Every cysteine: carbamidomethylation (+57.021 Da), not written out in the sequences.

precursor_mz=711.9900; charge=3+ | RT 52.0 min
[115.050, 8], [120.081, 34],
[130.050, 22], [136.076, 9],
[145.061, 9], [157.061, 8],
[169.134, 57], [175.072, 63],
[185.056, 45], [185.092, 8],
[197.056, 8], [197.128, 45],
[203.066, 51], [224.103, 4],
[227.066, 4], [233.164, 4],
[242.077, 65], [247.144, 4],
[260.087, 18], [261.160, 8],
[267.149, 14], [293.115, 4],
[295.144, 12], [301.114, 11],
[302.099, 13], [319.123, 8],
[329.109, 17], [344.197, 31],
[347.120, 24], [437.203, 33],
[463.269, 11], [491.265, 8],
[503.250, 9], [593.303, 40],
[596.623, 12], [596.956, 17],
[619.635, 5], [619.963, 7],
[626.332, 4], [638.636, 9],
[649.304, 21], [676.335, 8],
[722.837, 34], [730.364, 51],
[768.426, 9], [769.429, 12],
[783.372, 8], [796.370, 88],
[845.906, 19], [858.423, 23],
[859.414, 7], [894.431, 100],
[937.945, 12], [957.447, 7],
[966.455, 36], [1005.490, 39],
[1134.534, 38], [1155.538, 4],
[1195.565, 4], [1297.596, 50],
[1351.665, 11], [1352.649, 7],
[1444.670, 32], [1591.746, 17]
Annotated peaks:
m/z 437.203: y(4)+
m/z 593.303: y(5)+
m/z 730.364: y(6)+
m/z 858.423: y(7)+
m/z 1005.490: y(8)+
m/z 503.250: y(8)++
m/z 1134.534: y(9)+
m/z 1297.596: y(10)+
m/z 649.304: y(10)++
m/z 1444.670: y(11)+
m/z 722.837: y(11)++
m/z 1591.746: y(12)+
m/z 796.370: y(12)++
m/z 845.906: y(13)++
m/z 894.431: y(14)++
m/z 937.945: y(15)++
m/z 966.455: y(16)++
m/z 203.066: b(2)+
m/z 260.087: b(3)+
m/z 347.120: b(4)+
m/z 957.447: y(16)-H2O++
m/z 185.056: b(2)-H2O+
m/z 242.077: b(3)-H2O+
m/z 329.109: b(4)-H2O+
m/z 175.072: a(2)+
m/z 319.123: a(4)+
m/z 145.061: int(SG)
m/z 169.134: int(PV-CO)
m/z 185.092: int(SP)
m/z 197.128: int(PV)
m/z 247.144: int(VF)
m/z 267.149: int(FF-CO)
m/z 293.115: int(YE)
m/z 295.144: int(FF)
m/z 344.197: int(PVF)
m/z 491.265: int(PVFF)
m/z 783.372: int(PVFFYE)
m/z 120.081: imm. F
m/z 136.076: imm. Y
ID: DSGSPVFFYEFQHRPSSF (high)
Error: -5.2 ppm | Matched intensity: 84% | Bond coverage: 13 of 17 | Order not fixed by the main ion series: D1-S2, P15-F18

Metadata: Sample: Homo sapiens. Fragmentation method: HCD.